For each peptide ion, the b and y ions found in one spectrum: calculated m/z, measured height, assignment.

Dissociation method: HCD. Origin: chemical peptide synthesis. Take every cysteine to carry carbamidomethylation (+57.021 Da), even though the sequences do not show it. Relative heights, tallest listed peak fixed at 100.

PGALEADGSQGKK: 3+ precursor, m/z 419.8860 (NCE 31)
(147.113, 40) y1
(155.081, 48) b2
(226.119, 97) b3
(274.164, 13) y5++
(275.208, 13) y2
(302.674, 54) y6++
(332.229, 43) y3
(339.203, 75) b4
(360.188, 28) y7++
(395.706, 15) y8++
(460.288, 22) y4
(468.245, 100) b5
(516.770, 17) y10++
(539.282, 20) b6
(547.320, 32) y5
(580.799, 17) y12++
(604.341, 80) y6
(654.309, 17) b7
(719.368, 66) y7
(790.405, 49) y8
(919.448, 25) y9

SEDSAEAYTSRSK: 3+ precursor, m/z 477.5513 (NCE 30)
(147.113, 7) y1
(217.082, 43) b2
(234.145, 2) y2
(289.666, 2) y5++
(332.109, 9) b3
(371.198, 10) y6++
(406.717, 14) y7++
(419.141, 1) b4
(471.238, 17) y8++
(477.278, 33) y4
(506.757, 17) y9++
(550.273, 35) y10++
(578.326, 55) y5
(607.786, 100) y11++
(672.307, 12) y12++
(741.389, 57) y6
(812.426, 49) y7
(941.469, 20) y8
(1012.506, 5) y9

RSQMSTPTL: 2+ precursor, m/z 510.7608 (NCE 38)
(132.102, 27) y1
(233.150, 28) y2
(244.140, 5) b2
(295.639, 1) b5++
(330.202, 38) y3
(372.199, 29) b3
(431.250, 2) y4
(503.239, 27) b4
(590.271, 28) b5
(691.319, 100) b6
(788.372, 2) b7
(889.420, 12) b8